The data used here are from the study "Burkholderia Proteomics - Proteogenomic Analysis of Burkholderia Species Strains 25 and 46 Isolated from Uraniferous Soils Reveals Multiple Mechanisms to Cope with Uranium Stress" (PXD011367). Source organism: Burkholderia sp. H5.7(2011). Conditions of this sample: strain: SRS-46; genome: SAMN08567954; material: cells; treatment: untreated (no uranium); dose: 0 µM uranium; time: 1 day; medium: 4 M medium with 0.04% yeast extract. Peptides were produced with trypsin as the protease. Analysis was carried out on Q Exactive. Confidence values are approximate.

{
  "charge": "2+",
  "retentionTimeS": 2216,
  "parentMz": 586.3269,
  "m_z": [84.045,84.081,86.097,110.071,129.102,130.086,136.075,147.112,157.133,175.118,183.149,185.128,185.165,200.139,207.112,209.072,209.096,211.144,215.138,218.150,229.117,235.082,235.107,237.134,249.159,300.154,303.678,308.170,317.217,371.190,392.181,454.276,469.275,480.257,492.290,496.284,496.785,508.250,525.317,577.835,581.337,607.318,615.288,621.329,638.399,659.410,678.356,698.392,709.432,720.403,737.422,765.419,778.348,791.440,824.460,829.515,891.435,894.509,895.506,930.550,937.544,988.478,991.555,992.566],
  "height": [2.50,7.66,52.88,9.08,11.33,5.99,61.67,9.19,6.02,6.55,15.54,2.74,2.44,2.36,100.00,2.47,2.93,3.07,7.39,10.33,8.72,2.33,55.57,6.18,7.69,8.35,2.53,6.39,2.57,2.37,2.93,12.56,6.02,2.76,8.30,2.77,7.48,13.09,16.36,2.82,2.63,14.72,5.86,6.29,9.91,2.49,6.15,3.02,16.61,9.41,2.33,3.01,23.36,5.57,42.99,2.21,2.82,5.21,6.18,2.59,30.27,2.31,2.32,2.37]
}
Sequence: AYLDALAHVAK
Reliability: very high
Mods: none
Formula: C54H86N14O15
Theoretical neutral mass: 1170.6397 Da
Explained intensity: 71%
Bonds covered: 9 of 10
Order taken from the database: A1-Y2
Fragment assignments: immonium K-NH3 = 84.081; immonium L/I = 86.097; immonium H = 110.071; y1-H2O = 129.102; y1-NH3 = 130.086; immonium Y = 136.075; y1 = 147.112; int. AL-CO = 157.133; int. AL = 185.128; y2-H2O = 200.139; a2 = 207.112; y2 = 218.150; int. LD = 229.117; b2 = 235.107; int. HV = 237.134; int. LDA = 300.154; int. AHV = 308.170; y3 = 317.217; int. DALA = 371.190; int. YLD = 392.181; y4 = 454.276; y9++ = 469.275; y5 = 525.317; y6 = 638.399; y7 = 709.432; y8 = 824.460; y9 = 937.544